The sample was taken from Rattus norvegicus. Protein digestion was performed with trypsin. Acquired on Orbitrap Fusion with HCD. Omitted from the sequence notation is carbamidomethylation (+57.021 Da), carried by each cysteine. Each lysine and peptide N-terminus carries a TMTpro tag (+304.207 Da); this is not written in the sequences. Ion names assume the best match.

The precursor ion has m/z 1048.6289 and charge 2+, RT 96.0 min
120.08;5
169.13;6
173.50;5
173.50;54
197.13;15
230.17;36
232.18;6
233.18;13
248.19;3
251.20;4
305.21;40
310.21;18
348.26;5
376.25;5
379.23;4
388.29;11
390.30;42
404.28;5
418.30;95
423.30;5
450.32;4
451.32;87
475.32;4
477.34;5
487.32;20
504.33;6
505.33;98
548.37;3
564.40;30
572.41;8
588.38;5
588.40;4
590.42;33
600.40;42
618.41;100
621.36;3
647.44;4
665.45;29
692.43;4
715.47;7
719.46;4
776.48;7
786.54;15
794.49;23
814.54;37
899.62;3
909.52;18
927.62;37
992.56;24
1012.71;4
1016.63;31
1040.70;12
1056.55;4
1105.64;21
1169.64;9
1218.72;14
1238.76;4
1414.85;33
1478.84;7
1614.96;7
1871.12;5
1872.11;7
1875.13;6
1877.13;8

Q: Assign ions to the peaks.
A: 618.41 b3 | 505.33 b2 | 418.30 b1 | 451.32 y1 | 390.30 a1 | 600.40 b3-18 | 305.21 whole tag | 927.62 b6 | 814.54 b5 | 590.42 a3 | 1414.85 y10-64 | 1016.63 parent-64(2+) | 564.40 y2 | 665.45 y3 | 992.56 y6-64 | 794.49 y4 | 1105.64 y7-64 | 487.32 b2-18 | 310.21 int(LPV) | 909.52 y5 | 786.54 a5 | 197.13 int(PV) | 1218.72 y8-64 | 1040.70 b7 | 1169.64 y7 | 715.47 b4 | 776.48 y4-18 | 1478.84 y10 | 1614.96 y12-64 | 169.13 int(PV-28) | 477.34 a2 | 423.30 int(LPVI) | 1012.71 a7 | 647.44 y3-18 | 1056.55 y6 | 1238.76 b9-64 | 899.62 a6

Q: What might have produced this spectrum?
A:
1. ISLPVILM[Oxidation]DETLK [99%]